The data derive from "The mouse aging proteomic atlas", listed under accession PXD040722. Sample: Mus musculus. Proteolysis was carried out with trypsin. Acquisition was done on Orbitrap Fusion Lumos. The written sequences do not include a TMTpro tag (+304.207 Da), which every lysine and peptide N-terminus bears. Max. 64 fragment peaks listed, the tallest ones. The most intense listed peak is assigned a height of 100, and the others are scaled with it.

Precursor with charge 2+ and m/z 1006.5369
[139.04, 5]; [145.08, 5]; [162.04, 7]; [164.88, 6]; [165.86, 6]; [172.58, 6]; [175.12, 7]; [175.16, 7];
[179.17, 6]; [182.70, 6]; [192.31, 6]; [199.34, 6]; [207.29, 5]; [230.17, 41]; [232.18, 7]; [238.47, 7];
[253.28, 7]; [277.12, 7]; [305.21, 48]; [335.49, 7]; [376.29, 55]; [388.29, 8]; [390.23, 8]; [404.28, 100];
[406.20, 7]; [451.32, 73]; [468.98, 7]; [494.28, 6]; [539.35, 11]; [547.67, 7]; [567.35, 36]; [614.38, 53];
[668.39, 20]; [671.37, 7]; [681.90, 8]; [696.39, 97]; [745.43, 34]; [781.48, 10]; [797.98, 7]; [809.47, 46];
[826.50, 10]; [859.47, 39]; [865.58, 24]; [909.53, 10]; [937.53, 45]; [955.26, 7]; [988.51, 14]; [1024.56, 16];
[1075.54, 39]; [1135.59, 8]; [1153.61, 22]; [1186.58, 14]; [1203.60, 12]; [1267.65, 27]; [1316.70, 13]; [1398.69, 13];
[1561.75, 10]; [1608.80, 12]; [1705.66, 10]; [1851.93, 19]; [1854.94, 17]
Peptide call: VYELQSENMYK (confident, 99%)
Elemental formula: C78[13C]14H144N16[15N]4O27S | Theoretical neutral mass: 2011.0582 Da | Precursor mass error: +0.5 ppm | Explained intensity: 74% | Order not shown by the fragments: none
Fragment ions: 451.32 [y1], 614.38 [y2], 745.43 [y3], 859.47 [y4], 988.51 [y5], 1075.54 [y6], 1203.60 [y7], 1316.70 [y8], 1608.80 [y10], 404.28 [b1], 567.35 [b2], 696.39 [b3], 809.47 [b4], 937.53 [b5], 1024.56 [b6], 1153.61 [b7], 1267.65 [b8], 1398.69 [b9], 1561.75 [b10], 1186.58 [y7-NH3], 1135.59 [b7-H2O], 376.29 [a1], 539.35 [a2], 668.39 [a3], 781.48 [a4], 406.20 [internal-YEL], 305.21 [whole tag]